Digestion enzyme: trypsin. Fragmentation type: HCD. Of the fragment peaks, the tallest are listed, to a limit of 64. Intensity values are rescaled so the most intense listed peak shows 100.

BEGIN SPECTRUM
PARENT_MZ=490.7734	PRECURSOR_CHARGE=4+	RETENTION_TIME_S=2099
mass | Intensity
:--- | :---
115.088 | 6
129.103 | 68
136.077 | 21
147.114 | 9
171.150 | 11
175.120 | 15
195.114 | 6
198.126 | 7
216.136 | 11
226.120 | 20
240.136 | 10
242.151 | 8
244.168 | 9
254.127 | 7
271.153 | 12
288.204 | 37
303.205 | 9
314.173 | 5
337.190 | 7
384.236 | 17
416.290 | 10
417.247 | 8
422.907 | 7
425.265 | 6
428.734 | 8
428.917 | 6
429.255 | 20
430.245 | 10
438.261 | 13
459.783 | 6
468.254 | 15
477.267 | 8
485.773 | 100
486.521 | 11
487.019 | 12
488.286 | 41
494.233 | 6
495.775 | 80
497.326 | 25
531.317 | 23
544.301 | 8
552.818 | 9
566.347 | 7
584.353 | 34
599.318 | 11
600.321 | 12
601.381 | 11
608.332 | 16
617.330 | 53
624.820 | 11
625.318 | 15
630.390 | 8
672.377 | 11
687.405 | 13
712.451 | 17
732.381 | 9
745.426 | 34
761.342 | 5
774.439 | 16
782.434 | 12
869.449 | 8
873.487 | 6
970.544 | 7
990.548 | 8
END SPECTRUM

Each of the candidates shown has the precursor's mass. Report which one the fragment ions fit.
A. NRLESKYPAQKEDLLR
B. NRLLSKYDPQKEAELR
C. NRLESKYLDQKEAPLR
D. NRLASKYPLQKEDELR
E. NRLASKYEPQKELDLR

Candidate B, NRLLSKYDPQKEAELR. Count of matched b and y ions: 6 for A, 22 for B, 6 for C, 6 for D and 5 for E.

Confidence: 0.99
Fragment matches: {"175.120": "y1", "288.204": "y2", "417.247": "y3", "488.286": "y4", "617.330": "y5", "745.426": "y6", "873.487": "y7", "970.544": "y8", "485.773": "y8++", "624.820": "y10++", "732.381": "y12++", "271.153": "b2", "384.236": "b3", "497.326": "b4", "584.353": "b5", "712.451": "b6", "438.261": "b7++", "990.548": "b8", "495.775": "b8++", "544.301": "b9++", "608.332": "b10++", "672.377": "b11++", "599.318": "y5-H2O", "428.734": "y7-NH3++", "254.127": "b2-NH3", "566.347": "b5-H2O", "429.255": "b7-H2O++", "486.521": "precursor-NH3++++", "198.126": "int PQ-CO", "216.136": "int SK", "226.120": "int PQ", "314.173": "int AEL", "136.077": "immonium Y", "625.318": "y10++ iso1"}